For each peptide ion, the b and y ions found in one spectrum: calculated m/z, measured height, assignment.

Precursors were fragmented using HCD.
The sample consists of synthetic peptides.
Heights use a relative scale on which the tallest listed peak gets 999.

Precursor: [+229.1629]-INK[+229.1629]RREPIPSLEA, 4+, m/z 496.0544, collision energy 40
219.098 38 y2
343.254 38 b1
376.257 245 b5³⁺
407.781 38 b3²⁺
419.271 94 b6³⁺
451.622 151 b7³⁺
485.832 38 b4²⁺
489.317 358 b8³⁺
521.668 471 b9³⁺
550.679 999 b10³⁺
563.882 94 b5²⁺
588.373 113 b11³⁺
628.404 94 b6²⁺
631.388 170 b12³⁺
676.930 75 b7²⁺
733.472 207 b8²⁺
781.998 94 b9²⁺
825.514 189 b10²⁺

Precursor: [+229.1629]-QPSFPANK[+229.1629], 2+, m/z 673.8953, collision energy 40
329.708 70 y4²⁺
358.229 999 b1
376.276 350 y1
455.282 60 b2
490.319 300 y2
542.314 220 b3
561.356 130 y3
658.409 989 y4
689.382 150 b4
786.435 10 b5
805.477 150 y5
857.472 30 b6
892.509 90 y6
989.562 380 y7

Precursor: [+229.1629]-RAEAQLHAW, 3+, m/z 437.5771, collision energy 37
205.097 200 y1
276.134 60 y2
293.679 40 b3²⁺
329.198 50 b4²⁺
386.271 10 b1
393.227 999 b5²⁺
413.193 10 y3
449.769 440 b6²⁺
518.298 60 b7²⁺
586.351 30 b3
657.388 60 b4
785.447 400 b5
898.531 130 b6